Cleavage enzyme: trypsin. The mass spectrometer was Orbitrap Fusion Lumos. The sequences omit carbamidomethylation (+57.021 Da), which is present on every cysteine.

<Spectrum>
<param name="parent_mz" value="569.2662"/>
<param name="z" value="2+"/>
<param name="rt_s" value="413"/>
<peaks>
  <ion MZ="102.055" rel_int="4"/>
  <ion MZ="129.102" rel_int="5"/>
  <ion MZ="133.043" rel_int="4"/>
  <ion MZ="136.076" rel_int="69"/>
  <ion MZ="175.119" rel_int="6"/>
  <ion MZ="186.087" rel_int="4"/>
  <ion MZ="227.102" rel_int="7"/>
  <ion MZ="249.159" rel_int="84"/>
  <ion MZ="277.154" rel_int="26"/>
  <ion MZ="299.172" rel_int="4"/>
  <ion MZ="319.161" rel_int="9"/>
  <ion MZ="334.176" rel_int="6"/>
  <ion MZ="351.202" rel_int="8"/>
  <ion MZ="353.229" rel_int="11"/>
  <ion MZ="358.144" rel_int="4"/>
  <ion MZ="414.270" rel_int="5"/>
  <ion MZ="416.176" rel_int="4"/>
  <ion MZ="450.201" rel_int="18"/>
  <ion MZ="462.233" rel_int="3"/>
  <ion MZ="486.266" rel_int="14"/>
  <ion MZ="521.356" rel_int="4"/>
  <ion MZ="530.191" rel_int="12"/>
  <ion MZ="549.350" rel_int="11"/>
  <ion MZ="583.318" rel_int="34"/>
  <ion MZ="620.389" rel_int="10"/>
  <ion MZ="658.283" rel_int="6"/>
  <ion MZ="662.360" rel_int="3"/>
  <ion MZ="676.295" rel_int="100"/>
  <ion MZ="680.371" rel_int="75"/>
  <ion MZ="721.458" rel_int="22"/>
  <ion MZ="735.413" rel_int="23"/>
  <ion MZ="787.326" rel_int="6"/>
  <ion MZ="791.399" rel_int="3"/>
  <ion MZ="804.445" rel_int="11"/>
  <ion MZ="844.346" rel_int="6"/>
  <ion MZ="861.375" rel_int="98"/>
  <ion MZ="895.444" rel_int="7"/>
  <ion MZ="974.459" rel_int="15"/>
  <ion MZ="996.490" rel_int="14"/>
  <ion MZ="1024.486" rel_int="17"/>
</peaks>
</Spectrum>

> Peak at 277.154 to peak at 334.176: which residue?
The gap is 57.022, which matches glycine (G), residue mass 57.021.

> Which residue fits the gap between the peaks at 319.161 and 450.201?
The gap comes to 131.040. The residue that fits is methionine (M), residue mass 131.040.

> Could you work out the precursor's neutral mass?
From (m/z − 1.00728) × 2 we get 1136.518 Da.

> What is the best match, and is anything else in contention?
YLGQPEMGDK (firm)

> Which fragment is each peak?
102.055 Imm-E, 129.102 y1-18, 136.076 Imm-Y, 186.087 internal-GQ, 227.102 internal-PE, 249.159 a2, 277.154 b2, 299.172 internal-LGQ, 319.161 y3, 334.176 b3, 358.144 internal-PEM, 450.201 y4, 462.233 b4, 530.191 internal-PEMGD, 658.283 y6-18, 676.295 y6, 787.326 y7-17, 844.346 y8-17, 861.375 y8, 974.459 y9
Likely co-fragmented peptide: RPVPVADCEPPPVDR (3+), giving 175.119 y1, 353.229 b3, 486.266 y4, 549.350 b5, 583.318 y5, 620.389 b6, 680.371 y6, 735.413 b7, 895.444 b8, 1024.486 b9